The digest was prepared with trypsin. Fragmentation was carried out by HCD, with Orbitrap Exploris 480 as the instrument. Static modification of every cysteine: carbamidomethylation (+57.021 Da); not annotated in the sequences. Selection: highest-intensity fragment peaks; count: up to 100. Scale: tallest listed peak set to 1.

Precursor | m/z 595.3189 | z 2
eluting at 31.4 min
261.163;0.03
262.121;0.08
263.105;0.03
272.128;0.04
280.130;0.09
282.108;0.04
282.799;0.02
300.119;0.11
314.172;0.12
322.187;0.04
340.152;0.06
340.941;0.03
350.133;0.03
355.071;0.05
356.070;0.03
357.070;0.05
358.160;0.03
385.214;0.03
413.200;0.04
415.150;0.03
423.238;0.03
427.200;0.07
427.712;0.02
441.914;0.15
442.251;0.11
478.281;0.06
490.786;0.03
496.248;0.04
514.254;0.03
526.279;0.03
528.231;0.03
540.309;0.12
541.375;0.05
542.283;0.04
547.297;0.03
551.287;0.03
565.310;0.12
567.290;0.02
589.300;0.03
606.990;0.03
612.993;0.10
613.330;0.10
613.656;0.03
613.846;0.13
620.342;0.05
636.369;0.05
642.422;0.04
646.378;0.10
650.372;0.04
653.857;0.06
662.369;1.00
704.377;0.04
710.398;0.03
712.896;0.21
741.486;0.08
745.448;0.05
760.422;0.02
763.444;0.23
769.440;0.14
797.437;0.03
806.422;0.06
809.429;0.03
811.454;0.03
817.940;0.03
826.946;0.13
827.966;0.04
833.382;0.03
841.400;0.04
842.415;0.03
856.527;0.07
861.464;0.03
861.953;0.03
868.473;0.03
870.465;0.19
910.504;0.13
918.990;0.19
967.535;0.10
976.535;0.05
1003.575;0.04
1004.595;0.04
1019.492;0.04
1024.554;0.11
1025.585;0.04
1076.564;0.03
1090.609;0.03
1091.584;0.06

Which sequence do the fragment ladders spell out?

Precursor (2+) at m/z 595.3189: neutral mass 1188.623 Da.

Start at 19.018 (water plus a proton) and follow the y series from the C-terminus:
y 280.130: +261.112 = possibly F + N (order not shown)
y 427.200: +147.070 = F
y 1076.564: +649.364 = residues left unassigned
The last y ion falls 113.07 short of MH+, which corresponds to L/I

The b-ion series, read from the N-terminus, with a start of 1.007 (one proton):
b 478.281: +477.274 = residues left unassigned
b 565.310: +87.029 = S
b 763.444: +198.134 = perhaps V + V
b 910.504: +147.060 = F
b 967.535: +57.031 = G
b 1024.554: +57.019 = G
Last b ion to MH+ minus water: 147.07 = F

From b 478.281, y 1076.564 and the neutral mass: 364.21 = residues left unassigned

Putting the steps together: L{364.21}S{198.134}FGGF. This is not a full sequence. Any L could be I.

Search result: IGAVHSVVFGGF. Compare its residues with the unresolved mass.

GAVH accounts for the 364.21 gap (calc. 364.186).
VV accounts for the 198.134 gap (calc. 198.137).
Total: 1188.629 Da calculated, 1188.623 Da from the precursor.

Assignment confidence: secure, 99%
Peak annotations: 280.13 y3+, 427.20 y4+, 1076.56 y11+, 478.28 b5+, 565.31 b6+, 763.44 b8+, 910.50 b9+, 967.54 b10+, 1024.55 b11+, 262.12 y3-H2O+, 547.30 b6-H2O+, 646.38 b7-H2O+, 745.45 b8-H2O+